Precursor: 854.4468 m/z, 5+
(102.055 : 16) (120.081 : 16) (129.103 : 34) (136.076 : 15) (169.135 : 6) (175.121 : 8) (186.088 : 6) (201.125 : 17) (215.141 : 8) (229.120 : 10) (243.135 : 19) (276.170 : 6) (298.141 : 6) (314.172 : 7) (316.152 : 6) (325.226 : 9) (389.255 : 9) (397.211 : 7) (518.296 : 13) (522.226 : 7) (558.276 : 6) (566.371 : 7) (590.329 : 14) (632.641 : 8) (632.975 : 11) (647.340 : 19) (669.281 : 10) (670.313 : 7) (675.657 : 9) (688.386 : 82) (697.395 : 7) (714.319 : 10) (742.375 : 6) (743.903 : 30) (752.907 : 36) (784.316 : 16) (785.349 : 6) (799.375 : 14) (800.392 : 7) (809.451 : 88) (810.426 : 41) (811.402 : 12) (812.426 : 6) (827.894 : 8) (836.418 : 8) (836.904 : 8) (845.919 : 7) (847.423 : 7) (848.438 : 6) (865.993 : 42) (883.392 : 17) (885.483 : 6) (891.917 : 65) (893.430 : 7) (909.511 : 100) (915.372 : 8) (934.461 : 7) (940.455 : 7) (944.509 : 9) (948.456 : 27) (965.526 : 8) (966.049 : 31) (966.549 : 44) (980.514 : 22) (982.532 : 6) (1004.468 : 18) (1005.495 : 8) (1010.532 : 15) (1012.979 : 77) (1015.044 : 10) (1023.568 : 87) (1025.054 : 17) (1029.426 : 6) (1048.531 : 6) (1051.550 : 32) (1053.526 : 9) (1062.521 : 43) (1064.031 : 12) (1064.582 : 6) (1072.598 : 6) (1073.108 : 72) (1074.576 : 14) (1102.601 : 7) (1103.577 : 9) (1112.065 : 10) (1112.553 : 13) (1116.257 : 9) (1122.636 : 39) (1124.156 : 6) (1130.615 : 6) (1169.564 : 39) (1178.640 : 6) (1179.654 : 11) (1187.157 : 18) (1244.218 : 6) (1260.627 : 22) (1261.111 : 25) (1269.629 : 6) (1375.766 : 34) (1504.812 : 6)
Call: DYKDFDMNGNKVGIGQLEVVDLSILEPVKAGLYEEITR
Assignment confidence: 99%
Molecular formula: C190H303N47O62S; Precursor error: +5.9 ppm; Bond coverage: 25 of 37; Precursor neutral mass: 4267.198 Da
What each peak is:
175.121	y1+
276.170	y2+
389.255	y3+
518.296	y4+
647.340	y5+
980.514	y8+
1051.550	y9+
1179.654	y10+
590.329	y10++
1375.766	y12+
688.386	y12++
1504.812	y13+
752.907	y13++
809.451	y14++
865.993	y15++
909.511	y16++
966.049	y17++
1023.568	y18++
1073.108	y19++
1122.636	y20++
1187.157	y21++
522.226	b4+
784.316	b6+
915.372	b7+
714.319	b12++
799.375	b14++
827.894	b15++
891.917	b16++
948.456	b17++
632.641	b17+++
1012.979	b18++
675.657	b18+++
1062.521	b19++
1112.065	b20++
1169.564	b21++
1269.629	b23++
743.903	y13-H2O++
1015.044	y18-NH3++
1064.582	y19-NH3++
1178.640	y21-NH3++
883.392	b16-NH3++
1004.468	b18-NH3++
1260.627	b23-H2O++
1261.111	b23-NH3++
186.088	internal-GQ
201.125	internal-LS
215.141	internal-IT
229.120	internal-EV
243.135	internal-LE
298.141	internal-DLS-H2O
314.172	internal-VVD
316.152	internal-DLS
325.226	internal-PVK
566.371	internal-PVKAGL
102.055	E immonium
120.081	F immonium
136.076	Y immonium
632.975	b17+++ iso1
966.549	y17++ iso1

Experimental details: The study's record names Nitratidesulfovibrio vulgaris str. Hildenborough and Methanococcus maripaludis S2. Recorded for this sample: material: whole cells; medium: CCMA medium, anaerobic, 37 °C; time: stationary phase. Protease: trypsin. Acquisition details: instrument Orbitrap Exploris 480, fragmentation HCD.